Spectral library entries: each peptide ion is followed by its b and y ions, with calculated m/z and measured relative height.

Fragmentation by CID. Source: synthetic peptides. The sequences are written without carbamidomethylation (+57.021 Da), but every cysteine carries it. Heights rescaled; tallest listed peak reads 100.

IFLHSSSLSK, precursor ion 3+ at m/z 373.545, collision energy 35
```
147.113 [1] "y1"
174.118 [1] "y3^2"
234.145 [4] "y2"
256.155 [3] "b4^2"
261.150 [14] "y5^2"
261.160 [14] "b2"
299.671 [1] "b5^2"
304.666 [1] "y6^2"
343.187 [1] "b6^2"
347.229 [1] "y3"
386.703 [1] "b7^2"
429.738 [88] "y8^2"
434.261 [2] "y4"
443.245 [2] "b8^2"
503.272 [100] "y9^2"
511.303 [1] "b4"
521.293 [2] "y5"
598.335 [1] "b5"
608.325 [6] "y6"
685.367 [1] "b6"
745.384 [1] "y7"
772.399 [1] "b7"
858.468 [1] "y8"
885.483 [1] "b8"
```

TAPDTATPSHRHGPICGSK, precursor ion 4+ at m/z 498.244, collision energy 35
```
146.087 [1] "y3^2"
173.092 [100] "b2"
234.145 [1] "y2"
270.145 [1] "b3"
285.810 [1] "y8^3"
331.171 [1] "y6^2"
359.681 [3] "y7^2"
385.172 [2] "b4"
424.874 [1] "b12^3"
428.211 [1] "y8^2"
443.881 [2] "b13^3"
444.891 [18] "y12^3"
451.197 [68] "y4"
478.574 [3] "y13^3"
506.261 [1] "y9^2"
535.935 [31] "y15^3"
557.257 [2] "b6"
564.281 [3] "y5"
568.278 [2] "b11^2"
574.278 [12] "y16^3"
574.791 [6] "y10^2"
586.278 [1] "b17^3"
618.307 [5] "y11^2"
636.808 [1] "b12^2"
658.304 [2] "b7"
661.334 [15] "y6"
665.318 [1] "b13^2"
666.833 [12] "y12^2"
717.357 [2] "y13^2"
718.355 [2] "y7"
803.399 [6] "y15^2"
855.414 [1] "y8"
```

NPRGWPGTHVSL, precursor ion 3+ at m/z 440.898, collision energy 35
```
132.102 [3] "y1"
212.103 [1] "b2"
213.116 [1] "b4^2"
219.134 [5] "y2"
228.134 [1] "y4^2"
306.156 [66] "b5^2"
318.202 [2] "y3"
354.682 [22] "b6^2"
355.695 [100] "y7^2"
368.204 [4] "b3"
383.193 [11] "b7^2"
425.226 [9] "b4"
448.735 [1] "y8^2"
455.261 [1] "y4"
477.246 [1] "y9^2"
502.246 [3] "b9^2"
551.781 [11] "b10^2"
555.296 [3] "y10^2"
556.309 [5] "y5"
595.297 [34] "b11^2"
603.823 [17] "y11^2"
611.305 [40] "b5"
613.330 [13] "y6"
708.358 [1] "b6"
710.383 [39] "y7"
765.379 [1] "b7"
953.484 [1] "y9"
```

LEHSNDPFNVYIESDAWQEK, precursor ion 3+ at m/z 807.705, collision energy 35
```
234.116 [1] "b4^2"
243.134 [1] "b2"
276.155 [6] "y2"
295.650 [1] "y4^2"
331.169 [1] "y5^2"
380.193 [1] "b3"
397.177 [1] "b7^2"
404.214 [22] "y3"
467.225 [1] "b4"
470.712 [2] "b8^2"
496.720 [2] "y8^2"
527.733 [8] "b9^2"
553.262 [12] "y9^2"
577.267 [68] "b10^2"
581.268 [1] "b5"
590.293 [54] "y4"
634.793 [26] "y10^2"
658.799 [83] "b11^2"
661.330 [31] "y5"
684.328 [8] "y11^2"
696.295 [10] "b6"
715.341 [93] "b12^2"
741.349 [5] "y12^2"
776.357 [47] "y6"
779.862 [95] "b13^2"
793.348 [4] "b7"
814.883 [4] "y13^2"
823.378 [26] "b14^2"
863.389 [79] "y7"
863.410 [79] "y14^2"
880.892 [50] "b15^2"
916.410 [78] "b16^2"
920.923 [2] "y15^2"
940.416 [8] "b8"
977.945 [3] "y16^2"
992.432 [100] "y8"
1021.461 [2] "y17^2"
1054.459 [12] "b9"
1073.479 [56] "b18^2"
1089.990 [4] "y18^2"
1105.516 [51] "y9"
1153.527 [27] "b10"
1154.511 [17] "y19^2"
1268.579 [44] "y10"
1316.591 [13] "b11"
1367.648 [2] "y11"
1429.675 [3] "b12"
1760.776 [1] "b15"
1831.813 [1] "b16"
```

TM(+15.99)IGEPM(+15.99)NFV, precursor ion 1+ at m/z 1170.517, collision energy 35
```
362.174 [1] "b3"
379.198 [1] "y3"
419.196 [1] "b4"
526.233 [1] "y4"
548.238 [2] "b5"
623.286 [100] "y5"
645.291 [1] "b6"
752.328 [2] "y6"
792.327 [6] "b7"
809.350 [8] "y7"
906.370 [9] "b8"
922.434 [21] "y8"
1053.438 [43] "b9"
1069.469 [1] "y9"
```

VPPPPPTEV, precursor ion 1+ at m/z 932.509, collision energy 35
```
294.181 [1] "b3"
348.177 [1] "y3"
391.234 [1] "b4"
445.229 [1] "y4"
488.287 [1] "b5"
542.282 [14] "y5"
639.335 [8] "y6"
686.387 [1] "b7"
736.388 [100] "y7"
815.430 [3] "b8"
833.440 [12] "y8"
```

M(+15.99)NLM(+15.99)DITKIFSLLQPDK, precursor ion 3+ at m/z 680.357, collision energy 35
```
244.129 [7] "y4^2"
262.086 [10] "b2"
262.140 [10] "y2"
357.213 [3] "y6^2"
359.193 [34] "y3"
375.170 [9] "b3"
400.729 [4] "y7^2"
474.263 [10] "y8^2"
487.251 [32] "y4"
490.233 [20] "b8^2"
522.205 [6] "b4"
546.775 [19] "b9^2"
594.853 [18] "y10^2"
600.335 [58] "y5"
620.309 [20] "b10^2"
645.377 [75] "y11^2"
663.825 [20] "b11^2"
713.419 [30] "y6"
720.367 [23] "b12^2"
750.316 [22] "b6"
759.432 [17] "y13^2"
776.909 [38] "b13^2"
800.451 [100] "y7"
832.950 [65] "y14^2"
840.939 [58] "b14^2"
851.364 [28] "b7"
889.465 [66] "b15^2"
889.492 [66] "y15^2"
946.514 [34] "y16^2"
946.978 [34] "b16^2"
947.520 [66] "y8"
979.459 [13] "b8"
1060.604 [12] "y9"
1092.543 [12] "b9"
1188.699 [1] "y10"
1239.611 [2] "b10"
1289.746 [1] "y11"
1326.643 [1] "b11"
1439.727 [1] "b12"
1552.811 [1] "b13"
```

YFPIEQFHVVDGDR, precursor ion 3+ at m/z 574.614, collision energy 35
```
174.087 [1] "y3^2"
175.119 [1] "y1"
231.601 [1] "y4^2"
290.146 [1] "y2"
311.139 [10] "b2"
330.669 [1] "y6^2"
347.167 [1] "y3"
399.199 [1] "y7^2"
408.192 [1] "b3"
462.194 [1] "y4"
472.733 [1] "y8^2"
521.276 [1] "b4"
531.756 [1] "b8^2"
536.762 [1] "y9^2"
561.263 [1] "y5"
581.290 [1] "b9^2"
601.283 [1] "y10^2"
630.824 [1] "b10^2"
650.318 [1] "b5"
657.826 [1] "y11^2"
660.331 [1] "y6"
688.338 [1] "b11^2"
706.352 [100] "y12^2"
774.362 [1] "b13^2"
778.377 [1] "b6"
779.886 [1] "y13^2"
797.390 [1] "y7"
925.445 [1] "b7"
944.458 [1] "y8"
1072.517 [1] "y9"
1260.641 [1] "b10"
```

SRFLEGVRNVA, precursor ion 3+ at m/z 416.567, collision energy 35
```
189.123 [1] "y2"
230.137 [1] "y4^2"
244.140 [1] "b2"
252.650 [1] "b4^2"
279.672 [1] "y5^2"
303.166 [9] "y3"
308.182 [22] "y6^2"
317.171 [32] "b5^2"
345.682 [5] "b6^2"
372.704 [6] "y7^2"
391.209 [2] "b3"
395.216 [19] "b7^2"
429.246 [1] "y8^2"
459.267 [15] "y4"
473.267 [5] "b8^2"
504.293 [8] "b4"
530.288 [20] "b9^2"
558.336 [4] "y5"
579.823 [100] "b10^2"
580.830 [74] "y10^2"
615.357 [20] "y6"
633.336 [10] "b5"
690.357 [2] "b6"
744.400 [1] "y7"
```

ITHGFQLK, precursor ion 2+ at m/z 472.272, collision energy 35
```
147.113 [1] "y1"
205.113 [1] "b4^2"
215.139 [3] "b2"
260.197 [1] "y2"
268.166 [1] "y4^2"
352.198 [4] "b3"
365.206 [100] "y6^2"
388.255 [19] "y3"
399.219 [1] "b7^2"
409.219 [1] "b4"
415.730 [26] "y7^2"
535.324 [3] "y4"
556.288 [1] "b5"
592.345 [23] "y5"
684.346 [2] "b6"
729.404 [16] "y6"
797.430 [4] "b7"
830.452 [2] "y7"
```

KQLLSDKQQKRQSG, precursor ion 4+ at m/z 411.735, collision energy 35
```
129.084 [14] "b2^2"
163.071 [1] "y2"
224.119 [1] "y4^2"
235.133 [1] "y6^3"
242.168 [10] "b4^2"
257.161 [1] "b2"
271.832 [1] "b7^3"
277.819 [1] "y7^3"
285.684 [1] "b5^2"
288.167 [1] "y5^2"
291.130 [1] "y3"
314.519 [1] "b8^3"
320.518 [24] "y8^3"
343.198 [2] "b6^2"
352.196 [4] "y6^2"
357.205 [1] "b9^3"
358.860 [7] "y9^3"
370.245 [13] "b3"
387.871 [23] "y10^3"
399.903 [4] "b10^3"
407.245 [1] "b7^2"
416.225 [5] "y7^2"
425.565 [6] "y11^3"
447.231 [7] "y4"
451.937 [3] "b11^3"
480.273 [37] "y8^2"
483.329 [8] "b4"
494.623 [28] "b12^3"
505.946 [28] "y13^3"
535.304 [5] "b9^2"
537.786 [25] "y9^2"
570.361 [1] "b5"
575.326 [3] "y5"
581.302 [100] "y10^2"
599.351 [1] "b10^2"
637.844 [20] "y11^2"
677.402 [1] "b11^2"
685.388 [4] "b6"
694.386 [1] "y12^2"
703.385 [1] "y6"
741.431 [1] "b12^2"
758.416 [1] "y13^2"
813.483 [1] "b7"
831.443 [1] "y7"
941.541 [1] "b8"
959.538 [1] "y8"
```

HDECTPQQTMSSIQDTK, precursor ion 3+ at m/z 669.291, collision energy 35
```
248.160 [10] "y2"
253.093 [2] "b2"
346.185 [1] "y6^2"
363.187 [16] "y3"
370.637 [1] "b6^2"
382.136 [2] "b3"
389.701 [2] "y7^2"
434.666 [6] "b7^2"
455.221 [7] "y8^2"
491.246 [26] "y4"
498.696 [27] "b8^2"
505.745 [7] "y9^2"
542.166 [6] "b4"
549.219 [75] "b9^2"
569.774 [30] "y10^2"
604.330 [20] "y5"
614.740 [40] "b10^2"
643.214 [45] "b5"
658.256 [59] "b11^2"
682.330 [25] "y12^2"
691.362 [37] "y6"
701.772 [10] "b12^2"
732.854 [4] "y13^2"
740.267 [10] "b6"
758.314 [16] "b13^2"
778.394 [100] "y7"
822.343 [29] "b14^2"
868.325 [14] "b7"
877.390 [1] "y15^2"
879.857 [16] "b15^2"
909.435 [35] "y8"
930.380 [24] "b16^2"
934.904 [1] "y16^2"
996.384 [10] "b8"
1010.482 [19] "y9"
1097.432 [6] "b9"
1138.541 [5] "y10"
1228.472 [1] "b10"
1315.504 [1] "b11"
1363.652 [1] "y12"
```